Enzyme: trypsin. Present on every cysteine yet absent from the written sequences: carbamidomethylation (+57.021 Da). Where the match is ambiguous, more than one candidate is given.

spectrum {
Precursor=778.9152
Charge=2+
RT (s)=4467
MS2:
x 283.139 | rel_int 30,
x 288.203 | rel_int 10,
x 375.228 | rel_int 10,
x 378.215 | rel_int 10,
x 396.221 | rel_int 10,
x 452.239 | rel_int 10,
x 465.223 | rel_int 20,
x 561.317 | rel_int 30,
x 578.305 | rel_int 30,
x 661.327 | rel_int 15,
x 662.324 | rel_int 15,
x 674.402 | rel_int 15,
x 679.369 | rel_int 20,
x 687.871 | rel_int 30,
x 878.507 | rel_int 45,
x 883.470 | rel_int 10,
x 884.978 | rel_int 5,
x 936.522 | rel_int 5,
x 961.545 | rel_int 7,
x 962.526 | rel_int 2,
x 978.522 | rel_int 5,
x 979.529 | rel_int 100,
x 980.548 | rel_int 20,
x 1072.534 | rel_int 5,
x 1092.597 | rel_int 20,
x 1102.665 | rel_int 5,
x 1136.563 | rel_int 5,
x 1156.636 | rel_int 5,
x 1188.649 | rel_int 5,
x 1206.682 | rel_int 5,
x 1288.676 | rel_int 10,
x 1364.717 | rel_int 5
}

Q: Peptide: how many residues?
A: Residue count: 14.

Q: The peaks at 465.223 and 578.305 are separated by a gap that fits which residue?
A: The gap is 113.082, which matches leucine or isoleucine (L/I), residue mass 113.084.

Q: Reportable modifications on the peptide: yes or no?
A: Yes; cyclisation to pyroglutamate on the N-terminus.

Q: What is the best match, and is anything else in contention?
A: (-17.03)-QAPANLTGFLWSLR - 0.99

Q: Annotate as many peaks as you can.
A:
979.529 y8
878.507 y7
283.139 internal PAN
561.317 y4
578.305 b6
687.871 y12²⁺
465.223 b5
679.369 y12-NH3²⁺
980.548 y8 M+1
1092.597 y9
661.327 b7-H2O
662.324 b7-NH3
674.402 y5
288.203 y2
375.228 y3
396.221 internal PANL
883.470 b9
961.545 y8-H2O
1364.717 b13-H2O
978.522 b10-H2O
1188.649 y10-H2O
1206.682 y10
962.526 y8-NH3